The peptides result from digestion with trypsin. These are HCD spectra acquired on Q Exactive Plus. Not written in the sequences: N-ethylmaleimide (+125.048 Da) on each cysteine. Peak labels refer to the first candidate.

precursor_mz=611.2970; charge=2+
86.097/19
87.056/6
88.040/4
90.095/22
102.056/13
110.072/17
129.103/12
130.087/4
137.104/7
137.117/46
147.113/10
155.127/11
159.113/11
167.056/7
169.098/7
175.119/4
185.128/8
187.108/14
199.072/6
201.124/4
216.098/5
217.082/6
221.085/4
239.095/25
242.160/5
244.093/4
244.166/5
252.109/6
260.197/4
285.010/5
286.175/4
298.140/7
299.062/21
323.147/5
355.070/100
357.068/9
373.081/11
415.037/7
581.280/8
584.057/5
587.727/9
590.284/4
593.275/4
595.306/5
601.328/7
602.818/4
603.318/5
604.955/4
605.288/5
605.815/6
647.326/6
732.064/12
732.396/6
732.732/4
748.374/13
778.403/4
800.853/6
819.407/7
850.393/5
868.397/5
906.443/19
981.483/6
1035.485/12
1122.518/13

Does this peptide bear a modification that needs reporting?
Nope.

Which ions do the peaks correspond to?
147.113 [y1 +K], 260.197 [y2 +I], 647.326 [y5 +EEE], 748.374 [y6 +T], 819.407 [y7 +A], 906.443 [y8 +S], 1035.485 [y9 +E], 1122.518 [y10 +S], 187.108 [b2 +VS], 129.103 [y1-H2O], 130.087 [y1-NH3], 169.098 [b2-H2O], 298.140 [b3-H2O], 159.113 [a2], 86.097 [L/I immonium], 102.056 [E immonium]

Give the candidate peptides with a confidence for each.
VSESATEEEIK 99%